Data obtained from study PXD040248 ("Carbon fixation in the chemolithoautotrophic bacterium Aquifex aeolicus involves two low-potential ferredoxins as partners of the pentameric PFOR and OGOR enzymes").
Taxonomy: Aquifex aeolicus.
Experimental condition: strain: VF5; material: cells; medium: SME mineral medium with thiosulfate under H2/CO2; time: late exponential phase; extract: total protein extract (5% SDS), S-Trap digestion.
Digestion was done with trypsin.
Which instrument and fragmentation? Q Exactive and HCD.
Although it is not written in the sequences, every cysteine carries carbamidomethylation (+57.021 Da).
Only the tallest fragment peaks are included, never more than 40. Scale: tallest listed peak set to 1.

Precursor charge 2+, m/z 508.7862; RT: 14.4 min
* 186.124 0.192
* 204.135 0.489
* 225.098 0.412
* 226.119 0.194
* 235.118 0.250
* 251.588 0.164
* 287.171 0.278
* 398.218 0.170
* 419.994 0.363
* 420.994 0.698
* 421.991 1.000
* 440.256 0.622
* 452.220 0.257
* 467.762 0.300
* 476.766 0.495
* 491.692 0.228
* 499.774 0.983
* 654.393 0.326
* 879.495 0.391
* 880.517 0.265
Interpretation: HPQVITHGK - 0.99
Modifications: none | Theoretical neutral mass: 1015.5563 Da | Precursor mass error: +1.5 ppm | Explained intensity: 28% | Bonds covered: 4 of 8 | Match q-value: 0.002 | From protein: Ferredoxin oxidoreductase gamma subunit (forG2, O67231) | Protein's organism: Aquifex aeolicus | Observed mass: 1015.558 Da | Termini: one end was not made by the enzyme | Stretches of unproven order: V4-H7, G8-K9
Fragment assignments: 186.124 = y2-H2O, 204.135 = y2, 226.119 = int(PQ), 235.118 = b2, 398.218 = b7-H2O++, 440.256 = y8++, 654.393 = y6